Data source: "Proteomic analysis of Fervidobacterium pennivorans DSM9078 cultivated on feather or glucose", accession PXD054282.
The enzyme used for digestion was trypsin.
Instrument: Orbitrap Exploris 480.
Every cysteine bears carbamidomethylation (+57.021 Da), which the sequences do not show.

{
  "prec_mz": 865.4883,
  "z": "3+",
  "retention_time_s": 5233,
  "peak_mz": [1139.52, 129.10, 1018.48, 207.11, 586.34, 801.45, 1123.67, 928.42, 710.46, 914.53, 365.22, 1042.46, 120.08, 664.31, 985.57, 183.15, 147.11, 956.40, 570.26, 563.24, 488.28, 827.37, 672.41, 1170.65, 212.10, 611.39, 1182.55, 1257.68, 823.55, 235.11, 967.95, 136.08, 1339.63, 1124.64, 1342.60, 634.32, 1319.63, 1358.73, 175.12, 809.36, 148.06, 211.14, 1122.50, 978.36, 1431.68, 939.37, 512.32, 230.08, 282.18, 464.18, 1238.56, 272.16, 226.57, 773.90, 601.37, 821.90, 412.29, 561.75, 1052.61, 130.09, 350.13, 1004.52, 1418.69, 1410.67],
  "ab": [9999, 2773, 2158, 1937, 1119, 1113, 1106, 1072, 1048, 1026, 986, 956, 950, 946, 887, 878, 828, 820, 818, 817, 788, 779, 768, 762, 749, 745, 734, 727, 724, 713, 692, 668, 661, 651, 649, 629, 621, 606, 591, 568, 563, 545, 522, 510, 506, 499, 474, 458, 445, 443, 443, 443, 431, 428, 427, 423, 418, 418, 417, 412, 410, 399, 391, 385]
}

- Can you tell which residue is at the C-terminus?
  It is lysine (K).

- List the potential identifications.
  KANVVVVIGDGALTSGQALEALNQVK
Assignment confidence: 99%

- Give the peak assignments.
  y1-H2O+: 129.10
y1-NH3+: 130.09
y1+: 147.11
internal-GDG: 230.08
y4+: 488.28
b5+: 512.32
y5+: 601.37
b6+: 611.39
y6+: 672.41
b7+: 710.46
y7+: 801.45
b8+: 823.55
y8+: 914.53
y9+: 985.57
b11+: 1052.61
y11+: 1170.65
y12+: 1257.68
y13+: 1358.73